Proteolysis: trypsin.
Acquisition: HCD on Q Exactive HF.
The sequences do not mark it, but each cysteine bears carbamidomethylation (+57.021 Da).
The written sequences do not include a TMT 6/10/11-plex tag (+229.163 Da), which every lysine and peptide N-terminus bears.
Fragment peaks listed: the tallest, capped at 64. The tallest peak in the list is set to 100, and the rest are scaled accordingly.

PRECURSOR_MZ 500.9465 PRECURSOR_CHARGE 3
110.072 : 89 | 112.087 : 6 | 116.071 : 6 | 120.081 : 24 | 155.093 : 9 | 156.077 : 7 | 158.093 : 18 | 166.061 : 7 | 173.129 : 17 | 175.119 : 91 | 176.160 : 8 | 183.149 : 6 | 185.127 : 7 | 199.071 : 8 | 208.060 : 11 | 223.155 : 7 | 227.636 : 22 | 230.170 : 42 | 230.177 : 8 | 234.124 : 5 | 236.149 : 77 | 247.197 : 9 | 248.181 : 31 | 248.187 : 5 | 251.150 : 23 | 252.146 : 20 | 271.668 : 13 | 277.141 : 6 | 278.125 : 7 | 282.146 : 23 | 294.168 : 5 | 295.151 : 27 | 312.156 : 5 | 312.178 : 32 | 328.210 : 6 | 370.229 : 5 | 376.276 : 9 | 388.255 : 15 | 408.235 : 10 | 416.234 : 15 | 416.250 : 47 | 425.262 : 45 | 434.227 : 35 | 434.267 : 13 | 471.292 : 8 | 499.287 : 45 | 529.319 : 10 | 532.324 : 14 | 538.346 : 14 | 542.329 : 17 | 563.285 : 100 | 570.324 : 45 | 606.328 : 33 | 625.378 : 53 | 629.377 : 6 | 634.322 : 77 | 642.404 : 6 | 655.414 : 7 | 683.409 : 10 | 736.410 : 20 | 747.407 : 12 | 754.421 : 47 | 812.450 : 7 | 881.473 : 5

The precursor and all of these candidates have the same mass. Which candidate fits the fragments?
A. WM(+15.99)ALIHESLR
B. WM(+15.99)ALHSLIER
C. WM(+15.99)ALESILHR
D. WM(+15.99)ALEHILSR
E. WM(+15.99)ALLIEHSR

It's C: WM(+15.99)ALESILHR.

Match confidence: very high
Ion assignments: {"110.07": "Imm-H", "112.09": "Imm-R-NH3", "158.09": "y_1-NH3", "175.12": "y_1", "185.13": "AL internal", "223.16": "LH-CO internal", "230.17": "intact tag", "251.15": "LH internal", "294.17": "y_2-H2O", "295.15": "y_2-NH3", "312.18": "y_2", "388.26": "a_1", "408.24": "y_3-NH3", "416.25": "b_1", "425.26": "y_3", "499.29": "b_2-CH4SO", "538.35": "y_4", "563.29": "b_2", "570.32": "b_3-CH4SO", "606.33": "a_3", "625.38": "y_5", "634.32": "b_3", "683.41": "b_4-CH4SO", "736.41": "y_6-H2O", "747.41": "b_4", "754.42": "y_6", "812.45": "b_5-CH4SO"}